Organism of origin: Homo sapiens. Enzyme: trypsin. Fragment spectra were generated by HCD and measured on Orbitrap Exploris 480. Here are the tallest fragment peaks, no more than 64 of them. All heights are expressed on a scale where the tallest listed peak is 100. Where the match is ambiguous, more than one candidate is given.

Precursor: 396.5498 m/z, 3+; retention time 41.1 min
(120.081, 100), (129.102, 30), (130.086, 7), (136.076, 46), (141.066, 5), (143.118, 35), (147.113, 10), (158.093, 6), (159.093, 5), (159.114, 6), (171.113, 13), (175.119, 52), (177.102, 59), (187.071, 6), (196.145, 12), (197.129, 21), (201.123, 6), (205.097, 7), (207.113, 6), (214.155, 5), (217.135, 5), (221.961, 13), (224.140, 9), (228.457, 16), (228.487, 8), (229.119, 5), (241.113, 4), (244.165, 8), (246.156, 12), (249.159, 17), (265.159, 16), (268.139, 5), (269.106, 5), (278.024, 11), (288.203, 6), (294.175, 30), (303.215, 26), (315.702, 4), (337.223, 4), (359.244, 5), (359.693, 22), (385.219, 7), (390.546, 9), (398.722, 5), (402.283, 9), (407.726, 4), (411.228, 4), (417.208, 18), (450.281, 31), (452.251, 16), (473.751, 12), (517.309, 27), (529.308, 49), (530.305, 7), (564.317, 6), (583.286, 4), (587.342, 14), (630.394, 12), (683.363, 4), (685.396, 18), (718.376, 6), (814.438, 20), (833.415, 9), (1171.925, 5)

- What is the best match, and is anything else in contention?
  QLLDMHFKR
P(correct): 99%

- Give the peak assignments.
  120.081	F immonium
158.093	y1-NH3
175.119	y1
214.155	a2
217.135	y3-NH3^2+
224.140	b2-H2O
294.175	y4^2+
303.215	y2
337.223	b3-H2O
359.693	y5^2+
390.546	precursor-H2O^3+
417.208	y6^2+
450.281	y3
452.251	b4-H2O
473.751	y7^2+
583.286	b5-H2O
587.342	y4
718.376	y5
833.415	y6

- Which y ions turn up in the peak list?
  y1, y2, y3, y4, y5, y6 and y7.